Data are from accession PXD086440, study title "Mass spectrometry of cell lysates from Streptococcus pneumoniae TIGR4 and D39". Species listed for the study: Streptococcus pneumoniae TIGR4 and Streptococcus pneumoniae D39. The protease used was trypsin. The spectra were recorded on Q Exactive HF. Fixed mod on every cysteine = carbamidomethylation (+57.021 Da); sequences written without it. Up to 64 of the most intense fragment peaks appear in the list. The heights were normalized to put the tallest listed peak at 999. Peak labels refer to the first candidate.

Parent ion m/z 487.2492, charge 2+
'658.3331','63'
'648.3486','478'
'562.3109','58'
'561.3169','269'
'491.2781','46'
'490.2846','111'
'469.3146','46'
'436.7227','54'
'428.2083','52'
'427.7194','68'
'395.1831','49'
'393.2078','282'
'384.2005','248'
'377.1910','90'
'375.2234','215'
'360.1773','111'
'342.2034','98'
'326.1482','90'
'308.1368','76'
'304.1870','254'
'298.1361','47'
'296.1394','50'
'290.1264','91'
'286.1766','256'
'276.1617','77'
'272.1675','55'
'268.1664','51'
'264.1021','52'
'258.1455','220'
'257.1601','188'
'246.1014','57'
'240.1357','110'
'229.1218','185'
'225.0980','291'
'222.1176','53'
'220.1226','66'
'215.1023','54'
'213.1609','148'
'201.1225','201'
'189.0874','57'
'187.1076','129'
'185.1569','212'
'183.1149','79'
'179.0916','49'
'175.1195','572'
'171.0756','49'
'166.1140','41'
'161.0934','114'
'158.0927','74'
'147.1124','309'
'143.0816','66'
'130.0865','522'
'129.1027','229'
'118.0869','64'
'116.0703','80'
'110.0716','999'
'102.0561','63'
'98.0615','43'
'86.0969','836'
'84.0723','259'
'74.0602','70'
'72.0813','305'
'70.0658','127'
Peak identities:
* 175.1195 = y1
* 377.1910 = y3
* 490.2846 = y4
* 561.3169 = y5
* 648.3486 = y6
* 393.2078 = y7++
* 436.7227 = y8++
* 189.0874 = b2
* 326.1482 = b3
* 158.0927 = y1-NH3
* 384.2005 = y7-H2O++
* 427.7194 = y8-H2O++
* 428.2083 = y8-NH3++
* 171.0756 = b2-H2O
* 308.1368 = b3-H2O
* 74.0602 = a1
* 161.0934 = a2
* 225.0980 = internal SH
* 86.0969 = L/I immonium
* 110.0716 = H immonium
ID: TSHSAIMAR (0.99)
Modified residues: none | Molecular formula: C39H68N14O13S | Calculated mass: 972.4811 Da | Mass error: +2.8 ppm | Bonds covered: 7 of 8 | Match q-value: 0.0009 | Organism: Streptococcus pneumoniae